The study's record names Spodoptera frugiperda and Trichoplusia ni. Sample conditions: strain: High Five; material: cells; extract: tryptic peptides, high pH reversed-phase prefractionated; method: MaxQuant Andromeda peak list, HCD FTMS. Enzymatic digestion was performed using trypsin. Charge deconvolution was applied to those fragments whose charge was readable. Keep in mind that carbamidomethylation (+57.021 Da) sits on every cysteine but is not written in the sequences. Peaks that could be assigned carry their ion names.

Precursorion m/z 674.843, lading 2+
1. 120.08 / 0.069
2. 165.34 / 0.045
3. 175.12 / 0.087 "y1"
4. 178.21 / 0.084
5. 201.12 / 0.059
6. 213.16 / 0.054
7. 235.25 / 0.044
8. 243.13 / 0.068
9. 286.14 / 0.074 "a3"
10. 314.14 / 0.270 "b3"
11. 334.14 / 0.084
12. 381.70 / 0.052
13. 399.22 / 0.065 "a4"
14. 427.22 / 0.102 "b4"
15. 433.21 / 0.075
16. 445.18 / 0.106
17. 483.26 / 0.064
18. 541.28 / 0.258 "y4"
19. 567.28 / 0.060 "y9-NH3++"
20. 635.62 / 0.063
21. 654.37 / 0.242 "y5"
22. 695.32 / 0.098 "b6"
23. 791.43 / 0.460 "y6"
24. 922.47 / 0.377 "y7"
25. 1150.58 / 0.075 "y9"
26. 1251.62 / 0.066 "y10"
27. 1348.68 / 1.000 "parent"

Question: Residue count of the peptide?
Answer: Peptide length = 11 residues.

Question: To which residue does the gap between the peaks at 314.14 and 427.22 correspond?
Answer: A residue mass of 113.08, that of leucine or isoleucine (L/I), matches the observed gap of 113.08.

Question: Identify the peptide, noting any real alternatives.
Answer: PTDIMHLHTQR (prob. 99%)

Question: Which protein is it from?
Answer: ATP-binding cassette sub-family F member 3 (LOC118267339, A0A9R0D1U9, Spodoptera frugiperda), residues 389 to 399; the same sequence is also encoded elsewhere (other genes: 2).

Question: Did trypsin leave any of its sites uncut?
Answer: Missed sites: 0.

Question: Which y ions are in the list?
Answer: y1, y4, y5, y6, y7, y9 and y10.